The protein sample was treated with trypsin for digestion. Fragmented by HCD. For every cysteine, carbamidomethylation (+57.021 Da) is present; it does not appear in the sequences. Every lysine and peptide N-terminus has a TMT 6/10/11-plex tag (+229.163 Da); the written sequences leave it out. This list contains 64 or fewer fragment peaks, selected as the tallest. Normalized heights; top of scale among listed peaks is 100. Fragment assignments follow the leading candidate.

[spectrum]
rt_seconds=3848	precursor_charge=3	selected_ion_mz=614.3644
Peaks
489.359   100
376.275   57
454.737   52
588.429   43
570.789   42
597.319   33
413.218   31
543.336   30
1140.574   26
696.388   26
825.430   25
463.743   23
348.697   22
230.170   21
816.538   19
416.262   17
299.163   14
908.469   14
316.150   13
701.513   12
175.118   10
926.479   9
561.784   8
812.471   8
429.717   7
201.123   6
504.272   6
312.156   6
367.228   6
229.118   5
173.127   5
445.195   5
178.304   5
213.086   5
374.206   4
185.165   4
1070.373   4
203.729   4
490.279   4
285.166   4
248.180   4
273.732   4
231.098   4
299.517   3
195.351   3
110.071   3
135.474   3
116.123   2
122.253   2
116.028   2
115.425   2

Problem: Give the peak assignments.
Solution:
376.275: y1 +K
489.359: y2 +L
588.429: y3 +V
701.513: y4 +L
816.538: y5 +D
367.228: b1 +H
597.319: b3 +TE
299.163: b3^2+
696.388: b4 +V
348.697: b4^2+
825.430: b5 +E
413.218: b5^2+
926.479: b6 +T
463.743: b6^2+
1140.574: b8 +VD
570.789: b8^2+
908.469: b6-H2O
454.737: b6-H2O^2+
504.272: b7-H2O^2+
561.784: b8-H2O^2+
173.127: int(TV-CO)
201.123: int(TV)
213.086: int(TE-H2O)
229.118: int(EV)
231.098: int(TE)
316.150: int(TVD)
445.195: int(ETVD)
110.071: imm. H
230.170: intact tag

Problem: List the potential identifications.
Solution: HTEVETVDLVLK
Est. probability: 0.99

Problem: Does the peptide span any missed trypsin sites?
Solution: No site was missed.